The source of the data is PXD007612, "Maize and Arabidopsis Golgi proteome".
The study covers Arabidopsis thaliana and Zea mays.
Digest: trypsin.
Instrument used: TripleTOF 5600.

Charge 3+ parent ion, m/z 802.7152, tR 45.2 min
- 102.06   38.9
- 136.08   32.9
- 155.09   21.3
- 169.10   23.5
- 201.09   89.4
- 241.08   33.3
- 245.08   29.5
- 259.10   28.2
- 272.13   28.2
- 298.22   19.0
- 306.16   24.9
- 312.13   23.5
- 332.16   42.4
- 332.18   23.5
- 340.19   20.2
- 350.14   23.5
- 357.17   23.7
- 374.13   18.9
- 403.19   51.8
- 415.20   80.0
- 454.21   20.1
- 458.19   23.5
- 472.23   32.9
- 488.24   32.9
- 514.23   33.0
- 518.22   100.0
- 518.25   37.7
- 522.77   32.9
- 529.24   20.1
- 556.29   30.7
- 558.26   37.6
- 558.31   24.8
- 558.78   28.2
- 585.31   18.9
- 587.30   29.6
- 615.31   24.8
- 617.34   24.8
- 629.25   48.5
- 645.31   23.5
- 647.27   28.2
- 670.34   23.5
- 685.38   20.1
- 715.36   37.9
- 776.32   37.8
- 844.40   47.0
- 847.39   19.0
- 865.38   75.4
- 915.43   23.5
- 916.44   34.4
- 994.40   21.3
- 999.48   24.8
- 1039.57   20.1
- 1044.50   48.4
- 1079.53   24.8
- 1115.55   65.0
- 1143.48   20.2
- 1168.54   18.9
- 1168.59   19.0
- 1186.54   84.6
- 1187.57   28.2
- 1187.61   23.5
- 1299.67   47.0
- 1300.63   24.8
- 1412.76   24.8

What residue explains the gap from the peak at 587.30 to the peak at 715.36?
Gap: 128.06 | Match: glutamine (Q) | Residue mass: 128.06

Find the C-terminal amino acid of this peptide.
It is alanine (A).

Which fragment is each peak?
201.09 y2-H2O | 272.13 internal-AEA | 332.16 internal-PAY | 357.17 internal-EVQ | 458.19 internal-QEAE | 488.24 b4 | 514.23 b9-NH3²⁺ | 518.22 internal-PAYAD | 558.26 b10²⁺ | 587.30 b5 | 647.27 internal-PAYADE | 715.36 b6 | 844.40 b7 | 865.38 y8 | 915.43 b8 | 994.40 y9 | 1044.50 b9 | 1079.53 y20-H2O²⁺ | 1115.55 b10 | 1168.54 b11-H2O | 1186.54 b11 | 1299.67 b12 | 1412.76 b13

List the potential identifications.
TEKEVQEAEAAILEPAYADEEA (confidence 0.99)

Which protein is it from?
Delta(24)-sterol reductase (DIM_0, A0A3L6EK11, Zea mays), residues 541 to 562; the same sequence is also encoded elsewhere (other genes: 5).

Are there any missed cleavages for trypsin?
1 left uncut: after K3.

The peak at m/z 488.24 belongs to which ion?
The peak at m/z 488.24 comes from b4, that is, the first 4 residues (TEKE), charge 1+.